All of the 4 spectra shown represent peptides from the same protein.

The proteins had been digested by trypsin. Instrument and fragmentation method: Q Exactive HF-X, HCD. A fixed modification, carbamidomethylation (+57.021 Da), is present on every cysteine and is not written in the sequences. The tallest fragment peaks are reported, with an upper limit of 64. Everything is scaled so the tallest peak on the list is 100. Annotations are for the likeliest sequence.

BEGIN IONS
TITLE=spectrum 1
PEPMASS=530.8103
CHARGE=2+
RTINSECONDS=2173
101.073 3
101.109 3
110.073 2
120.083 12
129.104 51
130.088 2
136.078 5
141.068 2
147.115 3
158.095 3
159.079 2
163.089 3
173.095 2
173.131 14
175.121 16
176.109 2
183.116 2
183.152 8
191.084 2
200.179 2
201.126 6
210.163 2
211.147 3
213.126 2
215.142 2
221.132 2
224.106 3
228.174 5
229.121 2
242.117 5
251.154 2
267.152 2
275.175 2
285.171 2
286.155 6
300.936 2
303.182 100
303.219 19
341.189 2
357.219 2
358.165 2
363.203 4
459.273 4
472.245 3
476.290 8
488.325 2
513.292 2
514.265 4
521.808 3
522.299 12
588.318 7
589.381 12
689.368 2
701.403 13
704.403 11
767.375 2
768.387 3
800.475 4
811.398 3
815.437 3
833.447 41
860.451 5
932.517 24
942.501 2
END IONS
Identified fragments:
y_1 +R: 175.12
y_3 +TS: 363.20
y_4 +L: 476.29
y_5 +I: 589.38
y_6 +D: 704.40
y_7 +E: 833.45
y_8 +V: 932.52
b_2 +KV: 228.17
b_3 +E: 357.22
b_4 +D: 472.25
y_1-NH3: 158.10
y_7-H2O: 815.44
b_2-H2O: 210.16
b_2-NH3: 211.15
a_1: 101.11
a_2: 200.18
p-H2O++: 521.81
p-NH3++: 522.30
internal-EDI: 358.17
Proposed peptides:
- KVEDILTSR	0.99

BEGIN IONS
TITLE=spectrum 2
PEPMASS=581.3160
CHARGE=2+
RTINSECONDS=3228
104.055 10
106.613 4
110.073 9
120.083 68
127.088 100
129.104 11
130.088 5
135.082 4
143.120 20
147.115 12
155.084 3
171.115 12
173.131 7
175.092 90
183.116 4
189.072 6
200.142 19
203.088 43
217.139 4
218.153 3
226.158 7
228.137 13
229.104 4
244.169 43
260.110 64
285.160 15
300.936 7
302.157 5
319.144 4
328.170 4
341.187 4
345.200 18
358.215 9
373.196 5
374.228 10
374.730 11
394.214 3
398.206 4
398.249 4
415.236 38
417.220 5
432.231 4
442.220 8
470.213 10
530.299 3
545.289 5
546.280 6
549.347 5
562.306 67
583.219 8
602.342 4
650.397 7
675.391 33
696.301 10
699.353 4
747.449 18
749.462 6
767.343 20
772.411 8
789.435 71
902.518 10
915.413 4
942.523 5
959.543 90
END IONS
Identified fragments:
y_1 +K: 147.12
y_2 +P: 244.17
y_3 +N: 358.22
y_4 +G: 415.24
y_5 +F: 562.31
y_6 +L: 675.39
y_7 +N: 789.44
y_8 +L: 902.52
y_9 +G: 959.54
b_2 +AM: 203.09
b_3 +G: 260.11
b_4 +L: 373.20
y_1-H2O: 129.10
y_1-NH3: 130.09
y_2-H2O: 226.16
y_3-NH3: 341.19
y_4-NH3: 398.21
y_7-NH3: 772.41
y_9-NH3: 942.52
b_5-NH3: 470.21
a_2: 175.09
a_4: 345.20
internal-GL-CO: 143.12
internal-GL: 171.12
internal-MG: 189.07
internal-LN-CO: 200.14
internal-LN: 228.14
internal-GLN: 285.16
internal-MGL: 302.16
internal-FGN: 319.14
internal-NLFG: 432.23
M immonium: 104.06
F immonium: 120.08
Proposed peptides:
- AMGLNLFGNPK	0.99

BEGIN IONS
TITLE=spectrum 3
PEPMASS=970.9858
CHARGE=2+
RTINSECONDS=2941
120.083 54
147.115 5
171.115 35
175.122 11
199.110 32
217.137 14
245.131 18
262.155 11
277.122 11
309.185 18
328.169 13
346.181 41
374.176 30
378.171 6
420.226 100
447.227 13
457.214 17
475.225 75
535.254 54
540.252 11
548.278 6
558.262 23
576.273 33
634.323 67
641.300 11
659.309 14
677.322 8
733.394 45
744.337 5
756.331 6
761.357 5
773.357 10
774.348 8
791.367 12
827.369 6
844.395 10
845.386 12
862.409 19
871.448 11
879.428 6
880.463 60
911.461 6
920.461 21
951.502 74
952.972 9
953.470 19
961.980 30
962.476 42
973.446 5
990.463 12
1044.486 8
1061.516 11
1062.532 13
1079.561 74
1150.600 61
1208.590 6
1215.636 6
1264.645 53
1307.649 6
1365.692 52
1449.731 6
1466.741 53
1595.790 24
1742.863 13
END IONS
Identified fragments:
y_1 +R: 175.12
y_2 +S: 262.16
y_4 +GT: 420.23
y_5 +D: 535.25
y_6 +V: 634.32
y_7 +V: 733.39
y_8 +F: 880.46
y_9 +A: 951.50
y_10 +Q: 1079.56
y_11 +A: 1150.60
y_12 +N: 1264.65
y_13 +T: 1365.69
y_14 +T: 1466.74
y_15 +E: 1595.79
y_16 +F: 1742.86
y_17++ +P: 920.46
b_2 +TP: 199.11
b_3 +F: 346.18
b_4 +E: 475.23
b_5 +T: 576.27
b_6 +T: 677.32
b_7 +N: 791.37
b_8 +A: 862.41
b_9 +Q: 990.46
b_12 +AFV: 1307.65
y_10-NH3: 1062.53
y_17-H2O++: 911.46
b_3-H2O: 328.17
b_4-H2O: 457.21
b_5-H2O: 558.26
b_6-H2O: 659.31
b_7-H2O: 773.36
b_7-NH3: 774.35
b_8-H2O: 844.40
b_8-NH3: 845.39
b_9-NH3: 973.45
b_10-NH3: 1044.49
a_2: 171.12
a_4: 447.23
a_5: 548.28
p-H2O++: 961.98
p-NH3++: 962.48
internal-PF-CO: 217.14
internal-PF: 245.13
internal-FE: 277.12
internal-PFE: 374.18
internal-FET: 378.17
F immonium: 120.08
Proposed peptides:
- TPFETTNAQAFVVDGTSR	0.99

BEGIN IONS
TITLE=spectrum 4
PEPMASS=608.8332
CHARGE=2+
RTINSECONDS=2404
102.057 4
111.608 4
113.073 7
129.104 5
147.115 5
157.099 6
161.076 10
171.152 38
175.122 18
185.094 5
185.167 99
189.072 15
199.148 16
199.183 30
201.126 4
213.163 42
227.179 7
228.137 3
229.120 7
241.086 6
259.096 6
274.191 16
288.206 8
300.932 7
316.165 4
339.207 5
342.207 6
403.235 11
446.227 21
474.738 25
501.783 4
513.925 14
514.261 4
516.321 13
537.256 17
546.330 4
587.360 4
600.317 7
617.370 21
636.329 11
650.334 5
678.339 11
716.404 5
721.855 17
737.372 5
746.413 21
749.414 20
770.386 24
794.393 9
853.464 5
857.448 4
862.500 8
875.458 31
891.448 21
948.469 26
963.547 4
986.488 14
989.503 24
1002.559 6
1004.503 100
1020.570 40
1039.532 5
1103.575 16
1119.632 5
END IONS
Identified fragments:
y_1 +R: 175.12
y_2 +V: 274.19
y_3 +E: 403.24
y_4 +L: 516.32
y_5 +T: 617.37
y_6 +E: 746.41
y_7 +E: 875.46
y_8 +E: 1004.50
y_9 +V: 1103.58
b_2 +IV: 213.16
b_3 +E: 342.21
y_7-H2O: 857.45
y_8-H2O: 986.49
a_2: 185.17
p-NH3++: 600.32
internal-VE-CO: 201.13
internal-VE: 229.12
internal-EE-H2O: 241.09
internal-EE: 259.10
E immonium: 102.06
Proposed peptides:
- IVEEETLEVR	0.99
Likely co-fragmented peptide: VGIGPGSICTTR/2 at m/z 609.32, with b_2 157.10, y_4 537.26, y_5 650.33, y_6 737.37, y_7 794.39, y_8 891.45, y_9 948.47

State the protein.
Alanine--glyoxylate aminotransferase family protein (RAK27_04655, A0AAW9JQS2, Carnobacterium maltaromaticum).

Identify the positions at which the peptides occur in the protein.
TPFETTNAQAFVVDGTSR (53-70), KVEDILTSR (212-220), IVEEETLEVR (275-284), AMGLNLFGNPK (301-311).

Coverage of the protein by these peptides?
A total of 48 of 404 residues (12%).